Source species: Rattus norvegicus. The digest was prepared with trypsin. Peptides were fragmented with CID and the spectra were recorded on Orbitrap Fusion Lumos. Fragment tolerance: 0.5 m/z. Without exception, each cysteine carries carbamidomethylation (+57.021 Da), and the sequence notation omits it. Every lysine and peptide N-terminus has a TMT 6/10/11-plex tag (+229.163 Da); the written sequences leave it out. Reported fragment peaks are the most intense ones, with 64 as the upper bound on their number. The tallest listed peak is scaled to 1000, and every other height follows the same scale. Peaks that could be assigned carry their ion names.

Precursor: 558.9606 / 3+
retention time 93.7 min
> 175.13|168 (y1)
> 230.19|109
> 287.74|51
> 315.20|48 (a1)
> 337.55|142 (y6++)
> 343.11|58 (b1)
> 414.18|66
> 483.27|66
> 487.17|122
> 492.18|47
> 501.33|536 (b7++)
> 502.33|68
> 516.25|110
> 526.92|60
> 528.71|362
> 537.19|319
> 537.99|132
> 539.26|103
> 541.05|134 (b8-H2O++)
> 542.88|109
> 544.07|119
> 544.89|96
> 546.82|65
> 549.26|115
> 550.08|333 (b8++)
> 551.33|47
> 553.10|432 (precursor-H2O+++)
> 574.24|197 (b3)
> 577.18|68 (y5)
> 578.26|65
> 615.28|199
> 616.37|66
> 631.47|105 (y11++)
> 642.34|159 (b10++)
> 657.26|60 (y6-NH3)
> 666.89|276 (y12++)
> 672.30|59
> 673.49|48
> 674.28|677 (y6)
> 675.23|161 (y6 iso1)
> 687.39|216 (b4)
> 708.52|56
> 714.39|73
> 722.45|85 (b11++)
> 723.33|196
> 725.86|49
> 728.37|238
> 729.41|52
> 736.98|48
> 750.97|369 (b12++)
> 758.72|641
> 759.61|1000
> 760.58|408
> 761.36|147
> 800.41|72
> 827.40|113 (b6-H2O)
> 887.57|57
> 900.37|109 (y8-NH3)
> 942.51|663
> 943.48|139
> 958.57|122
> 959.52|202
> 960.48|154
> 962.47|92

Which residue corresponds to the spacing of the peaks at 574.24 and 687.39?
The match is leucine or isoleucine (L/I): gap 113.15, residue mass 113.08.

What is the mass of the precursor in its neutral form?
By the relation M = (m/z − 1.00728) × 3, M is 1673.860 Da.

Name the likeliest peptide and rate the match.
LACIASRPGQCGR, 99%

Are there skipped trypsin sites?
It has none.

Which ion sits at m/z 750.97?
m/z 750.97: b12++, the first 12 residues (LACIASRPGQCG), charge 2+.

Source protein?
Small ribosomal subunit protein eS8 (Rps8, P62243), residues 172 to 184 (other genes whose proteins hold it: 3).

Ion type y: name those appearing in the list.
y1, y5, y6, y11 and y12.